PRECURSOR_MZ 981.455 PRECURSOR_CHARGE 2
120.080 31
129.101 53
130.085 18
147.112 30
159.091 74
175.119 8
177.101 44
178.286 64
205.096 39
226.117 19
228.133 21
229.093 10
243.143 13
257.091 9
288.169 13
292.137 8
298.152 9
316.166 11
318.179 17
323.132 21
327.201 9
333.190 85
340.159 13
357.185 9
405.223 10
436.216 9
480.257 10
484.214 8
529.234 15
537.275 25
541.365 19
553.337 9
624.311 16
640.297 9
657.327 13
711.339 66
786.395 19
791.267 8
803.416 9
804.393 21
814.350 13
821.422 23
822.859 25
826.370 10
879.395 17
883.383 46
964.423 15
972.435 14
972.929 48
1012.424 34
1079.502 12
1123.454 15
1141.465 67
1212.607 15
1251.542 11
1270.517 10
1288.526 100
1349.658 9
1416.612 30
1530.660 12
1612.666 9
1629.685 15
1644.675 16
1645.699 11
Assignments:
  147.112 y1 +K
  333.190 y2 +W
  480.257 y3 +F
  537.275 y4 +G
  624.311 y5 +S
  711.339 y6 +S
  826.370 y7 +D
  883.383 y8 +G
  1012.424 y9 +E
  1141.465 y10 +E
  1288.526 y11 +F
  1416.612 y12 +K
  1530.660 y13 +N
  822.859 y14++ +N
  879.395 y15++ +L
  205.096 b2 +GF
  318.179 b3 +L
  821.422 b7
  1079.502 b9 +EE
  1251.542 b11 +GD
  1629.685 b15
  129.101 y1-H2O
  130.085 y1-NH3
  316.166 y2-NH3
  1123.454 y10-H2O
  1270.517 y11-H2O
  814.350 y14-NH3++
  529.234 b5-NH3
  657.327 b6-NH3
  803.416 b7-H2O
  804.393 b7-NH3
  1612.666 b15-NH3
  177.101 a2
  972.435 prec-H2O++
  972.929 prec-NH3++
  228.133 int LN
  243.143 int NK
  357.185 int NNK
  120.080 Imm-F
  159.091 Imm-W
Interpretation: GFLNNKFEEGDSSGFWK, confident, 99%
Monoisotopic mass: 1960.8955 Da
Protein: ATP-dependent RNA helicase DDX4 (Ddx4, Q61496)
Protein positions: 70-86
Species: Mus musculus
Precursor neutral mass: 1960.895 Da

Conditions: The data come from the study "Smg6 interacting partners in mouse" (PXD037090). The sample was prepared from Mus musculus. The sample: material: chromatoid body from testis; genotype: control (Smg6 floxed, Ngn3-Cre negative); extract: DDX4 immunoprecipitation (chromatoid body isolation). Protein digestion was performed with trypsin. Recorded with HCD fragmentation (instrument: LTQ Orbitrap Elite).